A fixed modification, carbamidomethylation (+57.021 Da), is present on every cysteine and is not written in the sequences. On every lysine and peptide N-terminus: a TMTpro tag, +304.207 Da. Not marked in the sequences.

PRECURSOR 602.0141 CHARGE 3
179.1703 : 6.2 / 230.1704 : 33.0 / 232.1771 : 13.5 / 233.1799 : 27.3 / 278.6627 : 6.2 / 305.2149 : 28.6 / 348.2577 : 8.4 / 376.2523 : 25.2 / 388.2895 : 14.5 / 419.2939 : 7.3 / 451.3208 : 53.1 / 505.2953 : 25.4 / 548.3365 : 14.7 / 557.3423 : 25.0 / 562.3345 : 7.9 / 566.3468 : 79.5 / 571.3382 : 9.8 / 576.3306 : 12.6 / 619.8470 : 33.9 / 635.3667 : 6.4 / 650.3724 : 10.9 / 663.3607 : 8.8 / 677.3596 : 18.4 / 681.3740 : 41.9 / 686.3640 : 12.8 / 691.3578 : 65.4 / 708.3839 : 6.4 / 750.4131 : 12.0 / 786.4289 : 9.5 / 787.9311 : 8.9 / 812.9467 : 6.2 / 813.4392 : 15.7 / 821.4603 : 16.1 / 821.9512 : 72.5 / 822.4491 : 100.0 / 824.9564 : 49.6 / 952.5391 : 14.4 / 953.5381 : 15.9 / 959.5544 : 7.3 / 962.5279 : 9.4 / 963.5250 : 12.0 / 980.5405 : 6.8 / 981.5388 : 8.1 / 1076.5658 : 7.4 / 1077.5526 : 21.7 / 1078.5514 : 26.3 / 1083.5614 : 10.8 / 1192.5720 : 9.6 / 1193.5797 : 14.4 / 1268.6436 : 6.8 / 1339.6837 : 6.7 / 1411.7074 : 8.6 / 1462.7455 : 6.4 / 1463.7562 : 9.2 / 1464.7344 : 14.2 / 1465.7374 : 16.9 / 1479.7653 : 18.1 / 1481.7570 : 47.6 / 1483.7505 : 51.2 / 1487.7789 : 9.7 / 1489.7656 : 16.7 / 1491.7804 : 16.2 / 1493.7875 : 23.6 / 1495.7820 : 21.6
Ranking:
  EAWKDDK: 60%
  EAWDKDK: 15%
  another sequence or form: 25%
Two adjacent residues could be the other way round.
Measured neutral mass: 1803.020 Da
Annotated peaks, assuming the first:
tag ion	305.2149
y1+	451.3208
b2+	505.2953
y2-H2O+	548.3365
y4++	557.3423
b4++	562.3345
y2+	566.3468
b5++	619.8470
y5++	650.3724
y3-H2O+	663.3607
b6++	677.3596
y3+	681.3740

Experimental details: The sample material stems from Homo sapiens. Proteolysis: trypsin. Precursors were fragmented using HCD.